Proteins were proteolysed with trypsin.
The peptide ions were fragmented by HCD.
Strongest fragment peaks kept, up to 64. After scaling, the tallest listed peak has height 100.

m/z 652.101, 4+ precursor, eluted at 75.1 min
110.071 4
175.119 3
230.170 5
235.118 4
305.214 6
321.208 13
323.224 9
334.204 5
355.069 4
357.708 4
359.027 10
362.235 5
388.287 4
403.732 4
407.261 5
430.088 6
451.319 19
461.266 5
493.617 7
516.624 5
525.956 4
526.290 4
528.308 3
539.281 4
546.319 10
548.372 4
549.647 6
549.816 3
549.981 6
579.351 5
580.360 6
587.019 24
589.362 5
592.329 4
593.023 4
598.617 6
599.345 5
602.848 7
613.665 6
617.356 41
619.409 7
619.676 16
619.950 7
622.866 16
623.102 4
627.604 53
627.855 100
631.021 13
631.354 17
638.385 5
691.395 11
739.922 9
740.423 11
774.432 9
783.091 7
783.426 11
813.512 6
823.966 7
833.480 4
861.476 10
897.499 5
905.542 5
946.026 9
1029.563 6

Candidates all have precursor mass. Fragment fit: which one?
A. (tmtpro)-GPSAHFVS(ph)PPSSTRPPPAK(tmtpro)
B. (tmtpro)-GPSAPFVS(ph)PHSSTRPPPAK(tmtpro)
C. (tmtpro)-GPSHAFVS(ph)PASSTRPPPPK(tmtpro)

The answer is B.

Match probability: 99%
Marked peaks: y1 +K(tmtpro) (451.319), y3 +PA (619.409), y5 +PP (813.512), y5^2 (407.261), y8^2 +STR (579.351), y9^2 +S (622.866), y10^2 +H (691.395), y10^3 (461.266), y11^2 +P (739.922), y11^3 (493.617), b1 +(tmtpro)-G (362.235), b3 +PS (546.319), b4 +A (617.356), b6 +PF (861.476), y12-98^2 (774.432), y13-98^2 (823.966), y14-98^2 (897.499), y15-98^2 (946.026), b3-18 (528.308), b4-18 (599.345), b8-98 (1029.563), a4 (589.362), a6 (833.480), precursor-98^4 (627.604), int. PH (235.118), imm(H) (110.071), tag ion (305.214), precursor-98^4 M+1 (627.855), y11^2 M+1 (740.423)